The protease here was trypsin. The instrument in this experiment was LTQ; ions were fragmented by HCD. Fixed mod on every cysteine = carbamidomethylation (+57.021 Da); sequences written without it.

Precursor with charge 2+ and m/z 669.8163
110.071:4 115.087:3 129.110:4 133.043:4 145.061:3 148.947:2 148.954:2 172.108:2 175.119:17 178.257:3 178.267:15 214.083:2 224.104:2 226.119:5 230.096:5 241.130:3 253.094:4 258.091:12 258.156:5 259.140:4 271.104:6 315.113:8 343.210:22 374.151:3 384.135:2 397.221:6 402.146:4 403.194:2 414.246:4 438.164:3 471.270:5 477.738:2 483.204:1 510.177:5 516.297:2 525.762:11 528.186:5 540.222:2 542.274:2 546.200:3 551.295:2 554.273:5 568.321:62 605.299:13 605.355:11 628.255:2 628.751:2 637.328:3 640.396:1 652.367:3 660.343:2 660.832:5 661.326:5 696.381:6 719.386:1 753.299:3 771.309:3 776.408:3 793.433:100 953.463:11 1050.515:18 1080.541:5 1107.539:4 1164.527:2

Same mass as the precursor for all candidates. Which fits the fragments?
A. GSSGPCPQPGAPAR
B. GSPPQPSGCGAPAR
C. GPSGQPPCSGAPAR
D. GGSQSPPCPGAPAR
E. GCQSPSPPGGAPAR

Final answer: A, GSSGPCPQPGAPAR.

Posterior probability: 0.99
Explained peaks: 133.043 [imm. C(cam)] | 145.061 [b(2)+] | 175.119 [y(1)+] | 214.083 [b(3)-H2O+] | 226.119 [internal PQ] | 230.096 [internal PC-CO] | 258.091 [internal PC] | 271.104 [b(4)-H2O+] | 315.113 [internal GPC] | 343.210 [y(3)+] | 397.221 [y(8)++] | 402.146 [internal SGPC] | 414.246 [y(4)+] | 471.270 [y(5)+] | 483.204 [internal PCPQ] | 525.762 [y(10)++] | 528.186 [b(6)-H2O+] | 546.200 [b(6)+] | 551.295 [y(6)-NH3+] | 554.273 [y(11)++] | 568.321 [y(6)+] | 696.381 [y(7)+] | 753.299 [b(8)-H2O+] | 771.309 [b(8)+] | 776.408 [y(8)-NH3+] | 793.433 [y(8)+] | 953.463 [y(9)+] | 1050.515 [y(10)+] | 1107.539 [y(11)+]